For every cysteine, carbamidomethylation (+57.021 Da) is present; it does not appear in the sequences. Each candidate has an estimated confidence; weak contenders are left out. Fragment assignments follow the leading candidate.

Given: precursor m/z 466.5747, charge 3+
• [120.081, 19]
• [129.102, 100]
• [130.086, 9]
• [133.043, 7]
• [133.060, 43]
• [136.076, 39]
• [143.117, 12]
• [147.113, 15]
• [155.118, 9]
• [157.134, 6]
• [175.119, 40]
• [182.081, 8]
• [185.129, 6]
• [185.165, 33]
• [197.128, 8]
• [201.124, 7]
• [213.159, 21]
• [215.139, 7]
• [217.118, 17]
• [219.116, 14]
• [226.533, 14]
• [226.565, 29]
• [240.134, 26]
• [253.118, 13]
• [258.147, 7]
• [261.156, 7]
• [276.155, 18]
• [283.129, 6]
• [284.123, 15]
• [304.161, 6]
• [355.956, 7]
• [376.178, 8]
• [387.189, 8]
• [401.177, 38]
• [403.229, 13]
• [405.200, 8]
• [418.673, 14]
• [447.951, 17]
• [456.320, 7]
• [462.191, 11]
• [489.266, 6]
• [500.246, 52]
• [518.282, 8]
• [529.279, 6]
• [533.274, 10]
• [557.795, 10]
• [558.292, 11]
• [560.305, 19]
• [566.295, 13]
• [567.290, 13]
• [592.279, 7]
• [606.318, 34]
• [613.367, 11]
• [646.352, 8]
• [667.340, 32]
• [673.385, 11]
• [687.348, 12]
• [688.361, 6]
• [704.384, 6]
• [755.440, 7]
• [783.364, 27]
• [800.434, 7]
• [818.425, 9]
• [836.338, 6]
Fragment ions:
mz,ion
175.119,y1
304.161,y2
403.229,y3
566.295,y4
667.340,y5
219.116,a2
136.076,imm. Y
Ranking:
1. M[Oxidation]VQDIKTYVER [0.99]
Modified residues: oxidation on M1
Molecular formula: C60H100N16O20S
Calculated mass: 1396.7021 Da
Matched intensity: 15%
Backbone bonds with an ion: 5 of 10
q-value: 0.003
Precursor neutral mass: 1396.702 Da
Residues whose order the peaks leave open: M1-K6

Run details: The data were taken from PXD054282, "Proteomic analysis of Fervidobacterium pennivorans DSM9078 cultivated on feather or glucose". The sample was taken from Fervidobacterium pennivorans DSM 9078. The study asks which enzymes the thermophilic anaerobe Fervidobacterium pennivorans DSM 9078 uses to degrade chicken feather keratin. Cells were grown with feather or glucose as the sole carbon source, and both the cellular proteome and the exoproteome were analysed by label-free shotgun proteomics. The digestion used trypsin. The spectra were recorded on Orbitrap Exploris 480.